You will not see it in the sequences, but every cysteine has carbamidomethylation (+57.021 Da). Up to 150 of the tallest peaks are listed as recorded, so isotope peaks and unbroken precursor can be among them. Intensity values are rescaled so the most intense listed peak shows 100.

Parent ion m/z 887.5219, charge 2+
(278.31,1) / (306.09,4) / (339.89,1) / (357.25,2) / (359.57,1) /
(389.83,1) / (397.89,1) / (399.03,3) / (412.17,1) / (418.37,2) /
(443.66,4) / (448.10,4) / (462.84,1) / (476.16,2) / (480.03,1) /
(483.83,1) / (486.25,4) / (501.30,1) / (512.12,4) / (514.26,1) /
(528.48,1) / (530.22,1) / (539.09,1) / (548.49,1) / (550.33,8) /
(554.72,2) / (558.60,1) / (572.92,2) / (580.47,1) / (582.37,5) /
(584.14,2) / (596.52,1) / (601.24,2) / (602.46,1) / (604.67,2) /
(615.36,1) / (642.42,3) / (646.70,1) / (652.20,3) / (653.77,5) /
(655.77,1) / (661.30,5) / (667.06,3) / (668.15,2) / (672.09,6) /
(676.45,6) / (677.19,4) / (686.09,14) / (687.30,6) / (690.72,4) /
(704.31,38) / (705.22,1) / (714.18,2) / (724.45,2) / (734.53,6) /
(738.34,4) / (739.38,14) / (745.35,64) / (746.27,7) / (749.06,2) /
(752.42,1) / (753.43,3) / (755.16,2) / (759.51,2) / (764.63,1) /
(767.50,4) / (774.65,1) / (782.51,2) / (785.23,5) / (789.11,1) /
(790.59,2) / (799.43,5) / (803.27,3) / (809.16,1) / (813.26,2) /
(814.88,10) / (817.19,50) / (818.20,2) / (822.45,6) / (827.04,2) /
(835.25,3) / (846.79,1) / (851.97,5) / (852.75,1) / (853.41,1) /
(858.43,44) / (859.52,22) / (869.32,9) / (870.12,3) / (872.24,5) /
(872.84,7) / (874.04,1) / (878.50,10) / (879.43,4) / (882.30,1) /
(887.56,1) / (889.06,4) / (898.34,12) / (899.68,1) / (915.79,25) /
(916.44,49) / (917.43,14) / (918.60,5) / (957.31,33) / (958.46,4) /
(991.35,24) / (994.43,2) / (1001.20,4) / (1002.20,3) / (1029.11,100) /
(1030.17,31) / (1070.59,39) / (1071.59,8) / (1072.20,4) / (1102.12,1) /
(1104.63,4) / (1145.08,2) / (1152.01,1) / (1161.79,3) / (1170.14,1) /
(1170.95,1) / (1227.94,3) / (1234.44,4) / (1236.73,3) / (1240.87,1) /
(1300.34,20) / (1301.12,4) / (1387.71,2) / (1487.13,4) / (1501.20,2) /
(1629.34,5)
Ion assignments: y6+ (745.35); y7+ (858.43); y8+ (957.31); y9+ (1070.59); b3+ (306.09); b7+ (704.31); b8+ (817.19); b9+ (916.44); b13+ (1387.71); b9-H2O+ (898.34); precursor-H2O++ (878.50); b7+ iso1 (705.22); y6+ iso1 (746.27); b8+ iso1 (818.20); y7+ iso1 (859.52); b9+ iso1 (917.43); y8+ iso1 (958.46); y9+ iso1 (1071.59)
Best hit: TGFLEGVIVIPNFVLR, 99%
Modifications: none; Calculated mass: 1773.0189 Da; Mass error: +5.8 ppm; Intensity explained: 44%; Bond coverage: 6 of 15; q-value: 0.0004; Protein match: Uncharacterized protein YacL (C8U37_11172, A0A2T5IJJ4); Residues: 183-198

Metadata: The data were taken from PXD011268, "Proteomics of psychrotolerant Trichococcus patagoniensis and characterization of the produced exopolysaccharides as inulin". The sample was sourced from Trichococcus patagoniensis. Cleaved with trypsin. Fragmentation was carried out by CID, with LTQ Orbitrap as the instrument. The fragment scans are low resolution (about ±0.5 m/z).